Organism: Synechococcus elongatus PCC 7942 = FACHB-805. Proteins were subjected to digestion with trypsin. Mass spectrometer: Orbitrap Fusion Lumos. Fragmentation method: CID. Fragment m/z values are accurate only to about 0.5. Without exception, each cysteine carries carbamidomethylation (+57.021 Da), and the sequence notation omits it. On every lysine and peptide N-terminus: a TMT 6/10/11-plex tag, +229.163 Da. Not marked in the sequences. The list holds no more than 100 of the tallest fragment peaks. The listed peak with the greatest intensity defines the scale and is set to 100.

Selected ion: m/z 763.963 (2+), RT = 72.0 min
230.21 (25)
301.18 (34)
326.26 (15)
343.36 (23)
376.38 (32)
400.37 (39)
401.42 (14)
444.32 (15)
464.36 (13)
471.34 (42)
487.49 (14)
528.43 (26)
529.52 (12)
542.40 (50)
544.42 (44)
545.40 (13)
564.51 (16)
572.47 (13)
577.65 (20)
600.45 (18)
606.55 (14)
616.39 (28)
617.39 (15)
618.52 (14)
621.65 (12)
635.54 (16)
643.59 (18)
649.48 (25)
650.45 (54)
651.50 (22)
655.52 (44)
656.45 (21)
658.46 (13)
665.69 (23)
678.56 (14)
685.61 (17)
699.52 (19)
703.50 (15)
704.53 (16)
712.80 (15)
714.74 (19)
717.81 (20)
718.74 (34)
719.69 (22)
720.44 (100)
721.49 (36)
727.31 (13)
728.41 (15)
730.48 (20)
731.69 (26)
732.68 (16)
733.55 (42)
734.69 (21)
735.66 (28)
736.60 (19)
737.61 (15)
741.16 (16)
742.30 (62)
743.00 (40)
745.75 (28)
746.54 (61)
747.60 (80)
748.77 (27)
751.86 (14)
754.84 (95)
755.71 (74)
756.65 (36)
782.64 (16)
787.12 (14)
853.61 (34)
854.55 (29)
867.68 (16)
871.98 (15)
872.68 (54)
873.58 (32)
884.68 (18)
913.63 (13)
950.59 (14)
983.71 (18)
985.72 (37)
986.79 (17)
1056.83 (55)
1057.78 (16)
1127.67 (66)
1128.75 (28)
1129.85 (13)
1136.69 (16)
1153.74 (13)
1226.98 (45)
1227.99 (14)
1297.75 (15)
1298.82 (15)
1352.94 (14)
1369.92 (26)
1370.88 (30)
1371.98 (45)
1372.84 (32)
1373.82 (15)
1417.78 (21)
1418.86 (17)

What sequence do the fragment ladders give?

In neutral form, the 2+ precursor at m/z 763.963 has a mass of 1525.911 Da.

y ions read from the C-terminal end; the starting point is water plus a proton (19.018):
y(n) 487.49: +468.47 = a gap of unknown composition
y(n) 544.42: +56.93 = G
y(n) 643.59: +99.17 = V
y(n) 872.68: +229.09 = a gap that may be D + N, or Q + T (this step gives no order)
y(n) 985.72: +113.04 = L/I
y(n) 1056.83: +71.11 = A
y(n) 1127.67: +70.84 = A
y(n) 1226.98: +99.31 = V
Beyond the last y ion, up to the whole peptide (MH+): 299.94 = A with the terminal +229.16

Stepping through the b ions from the N-terminus, beginning from a proton (1.007):
b1 301.18: +300.17 = A with the terminal +229.16
b2 400.37: +99.19 = V
b3 471.34: +70.97 = A
b4 542.40: +71.06 = A
b5 655.52: +113.12 = L/I
b7 884.68: +229.16 = a gap that may be D + N, or Q + T (this step gives no order)
b8 983.71: +99.03 = V
b10 1153.74: +170.03 = a gap that may be A + V, or G + L/I (this step gives no order)
b12 1352.94: +199.20 = a gap that may be A + Q (this step gives no order)
Interval from the last b ion to the full peptide (MH+ less H2O): 155.97 = R

Across the two ladders, b 1153.74 to the complement of y 487.49: 113.30 = L/I

That gives AVAAL[gap 229.16]VGL[gap 199.20]R; these steps do not settle the rest. Leu and Ile weigh the same, so both are written L.

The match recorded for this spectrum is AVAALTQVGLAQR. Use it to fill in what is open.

229.16: TQ, 229.106 by calculation
199.20: AQ, 199.096 by calculation
The peptide's calculated mass is 1525.914 Da.

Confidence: 0.99
Interpreted peaks:
301.18: b1
400.37: b2
401.42: b2 13C
471.34: b3
487.49: y4
542.40: b4
544.42: y5
545.40: y5 13C
564.51: y11²⁺
643.59: y6
655.52: b5
656.45: b5 13C
754.84: p-H2O²⁺
867.68: b7-NH3
872.68: y8
873.58: y8 13C
884.68: b7
983.71: b8
985.72: y9
986.79: y9 13C
1056.83: y10
1057.78: y10 13C
1127.67: y11
1128.75: y11 13C
1136.69: b10-NH3
1153.74: b10
1226.98: y12
1227.99: y12 13C
1352.94: b12